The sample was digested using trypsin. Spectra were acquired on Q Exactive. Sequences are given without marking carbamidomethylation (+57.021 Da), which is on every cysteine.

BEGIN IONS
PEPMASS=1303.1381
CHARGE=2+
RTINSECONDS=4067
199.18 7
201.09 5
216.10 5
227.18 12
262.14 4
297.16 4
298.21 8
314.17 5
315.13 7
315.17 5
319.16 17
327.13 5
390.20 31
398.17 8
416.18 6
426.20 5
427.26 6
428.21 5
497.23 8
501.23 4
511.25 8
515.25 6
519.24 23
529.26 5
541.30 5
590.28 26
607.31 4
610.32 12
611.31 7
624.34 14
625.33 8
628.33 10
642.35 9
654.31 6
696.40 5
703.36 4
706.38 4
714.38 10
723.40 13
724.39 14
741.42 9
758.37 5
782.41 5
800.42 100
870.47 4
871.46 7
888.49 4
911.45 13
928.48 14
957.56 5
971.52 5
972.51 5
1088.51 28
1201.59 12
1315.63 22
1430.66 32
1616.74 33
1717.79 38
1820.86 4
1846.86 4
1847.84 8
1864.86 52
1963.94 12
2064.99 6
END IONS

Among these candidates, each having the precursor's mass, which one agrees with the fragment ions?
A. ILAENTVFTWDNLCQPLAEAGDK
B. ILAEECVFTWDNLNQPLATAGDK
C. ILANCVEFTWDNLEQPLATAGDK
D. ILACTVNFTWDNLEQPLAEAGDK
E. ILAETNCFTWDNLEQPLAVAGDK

Choice A, ILAENTVFTWDNLCQPLAEAGDK. Matches among the b and y ions: 24 for A, 6 for B, 6 for C, 10 for D and 8 for E.

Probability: 0.99
Marked peaks:
- y2, 262.14
- y3, 319.16
- y4, 390.20
- y5, 519.24
- y6, 590.28
- y7, 703.36
- y8, 800.42
- y9, 928.48
- y10, 1088.51
- y11, 1201.59
- y12, 1315.63
- y13, 1430.66
- y14, 1616.74
- y15, 1717.79
- y16, 1864.86
- y17, 1963.94
- y18, 2064.99
- b2, 227.18
- b3, 298.21
- b4, 427.26
- b5, 541.30
- b6, 642.35
- b7, 741.42
- b8, 888.49
- y5-H2O, 501.23
- y8-H2O, 782.41
- y9-NH3, 911.45
- y16-H2O, 1846.86
- y16-NH3, 1847.84
- b6-H2O, 624.34
- b6-NH3, 625.33
- b7-H2O, 723.40
- b7-NH3, 724.39
- b8-H2O, 870.47
- b8-NH3, 871.46
- b9-H2O, 971.52
- b9-NH3, 972.51
- a2, 199.18
- internal AE, 201.09
- internal NT, 216.10
- internal NTV-H2O, 297.16
- internal LAE, 314.17
- internal AEN, 315.13
- internal NTV, 315.17
- internal AENT, 416.18
- internal LAEN, 428.21